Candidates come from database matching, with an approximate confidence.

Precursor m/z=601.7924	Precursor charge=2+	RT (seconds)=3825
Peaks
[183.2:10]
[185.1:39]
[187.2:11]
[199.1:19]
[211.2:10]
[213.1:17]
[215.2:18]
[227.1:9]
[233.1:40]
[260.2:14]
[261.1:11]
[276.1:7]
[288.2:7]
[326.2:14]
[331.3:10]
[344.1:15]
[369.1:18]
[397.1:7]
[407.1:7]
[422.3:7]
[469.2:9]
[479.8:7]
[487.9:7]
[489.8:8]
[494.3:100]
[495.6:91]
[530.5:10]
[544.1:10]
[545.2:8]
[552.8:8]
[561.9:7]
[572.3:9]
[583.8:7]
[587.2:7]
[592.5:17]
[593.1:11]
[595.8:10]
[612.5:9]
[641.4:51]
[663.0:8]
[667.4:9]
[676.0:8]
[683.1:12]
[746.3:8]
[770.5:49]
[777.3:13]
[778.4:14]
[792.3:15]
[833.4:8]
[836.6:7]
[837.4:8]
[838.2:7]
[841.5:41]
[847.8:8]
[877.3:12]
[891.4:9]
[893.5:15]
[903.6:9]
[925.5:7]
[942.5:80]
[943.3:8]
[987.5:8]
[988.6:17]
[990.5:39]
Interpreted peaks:
233.1  a2
260.2  y2
261.1  b2
331.3  y3
344.1  b3-H2O
494.3  y4
641.4  y5
770.5  y6
841.5  y7
942.5  y8
Best match: EMTAEFYALK
Confidence in the match: 99%
Elemental formula: C55H83N11O17S
Precursor mass error: +1.1 ppm
Bond coverage: 7 of 9
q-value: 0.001
From protein: Transformation/transcription domain-associated protein (Trrap, Q80YV3)
Residues: 1804-1813
Taxon: Mus musculus
Stretches of unproven order: E1-M2, L9-K10

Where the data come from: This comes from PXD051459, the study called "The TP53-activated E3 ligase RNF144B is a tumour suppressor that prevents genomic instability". Sample origin: Mus musculus. The sample: material: oncogene-expressing (E1A, HRas G12V) mouse embryonic fibroblasts; genotype: control shRNA (Renilla); medium: DMEM with 10% FBS. The peptides result from digestion with trypsin. How were the spectra acquired? On Orbitrap Eclipse, using HCD. MS2 resolution: low (0.5 m/z tolerance).